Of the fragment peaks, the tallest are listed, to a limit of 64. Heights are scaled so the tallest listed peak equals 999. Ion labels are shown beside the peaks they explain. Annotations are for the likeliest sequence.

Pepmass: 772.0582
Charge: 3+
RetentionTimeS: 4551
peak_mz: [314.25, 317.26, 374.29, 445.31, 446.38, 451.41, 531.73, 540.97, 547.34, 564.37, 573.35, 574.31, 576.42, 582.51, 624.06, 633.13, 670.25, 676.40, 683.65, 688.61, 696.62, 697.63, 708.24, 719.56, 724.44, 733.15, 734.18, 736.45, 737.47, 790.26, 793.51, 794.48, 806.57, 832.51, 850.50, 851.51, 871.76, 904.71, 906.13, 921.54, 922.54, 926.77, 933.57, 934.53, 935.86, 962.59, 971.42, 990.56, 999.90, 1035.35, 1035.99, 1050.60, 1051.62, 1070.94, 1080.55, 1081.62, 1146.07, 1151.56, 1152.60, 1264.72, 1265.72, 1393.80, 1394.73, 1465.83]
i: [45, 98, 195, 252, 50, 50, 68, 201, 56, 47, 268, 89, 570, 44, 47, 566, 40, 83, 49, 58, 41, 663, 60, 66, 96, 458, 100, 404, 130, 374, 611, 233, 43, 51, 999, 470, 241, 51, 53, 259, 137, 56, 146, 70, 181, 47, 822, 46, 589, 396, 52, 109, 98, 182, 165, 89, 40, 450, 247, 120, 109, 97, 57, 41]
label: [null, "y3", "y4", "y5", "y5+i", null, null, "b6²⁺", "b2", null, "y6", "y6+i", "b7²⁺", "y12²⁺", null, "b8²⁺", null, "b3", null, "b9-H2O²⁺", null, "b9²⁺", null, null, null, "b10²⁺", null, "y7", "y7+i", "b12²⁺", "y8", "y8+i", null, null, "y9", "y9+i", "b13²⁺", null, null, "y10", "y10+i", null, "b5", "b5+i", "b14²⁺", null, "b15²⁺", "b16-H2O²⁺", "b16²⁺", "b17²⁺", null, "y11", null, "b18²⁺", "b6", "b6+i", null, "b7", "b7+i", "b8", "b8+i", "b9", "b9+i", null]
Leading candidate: (+304.21)-ELEEQFALEAGGYQAGAAR (99%)
Modified residues: an iTRAQ 8-plex tag on the N-terminus | Molecular formula: C94[13C]7H156N27[15N]O34 | Theoretical neutral mass: 2313.1544 Da | Share of listed intensity explained: 90% | Bonds covered: 16 of 18 | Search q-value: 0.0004 | Measured neutral mass: 2313.153 Da

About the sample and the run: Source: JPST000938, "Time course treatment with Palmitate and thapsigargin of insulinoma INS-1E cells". The biological material was derived from Rattus rattus. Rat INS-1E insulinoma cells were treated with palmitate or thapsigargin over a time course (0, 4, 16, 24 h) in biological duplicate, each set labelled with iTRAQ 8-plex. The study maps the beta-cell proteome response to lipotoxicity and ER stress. Proteins digested, iTRAQ 8-plex labelled, pooled, fractionated by liquid chromatography (fractions each run separately), analysed by LC-MS/MS on LTQ Orbitrap Velos. Digestion was done with trypsin. Instrument: LTQ Orbitrap Velos (fragmentation by CID). Expect fragment mass errors of up to 0.5 m/z.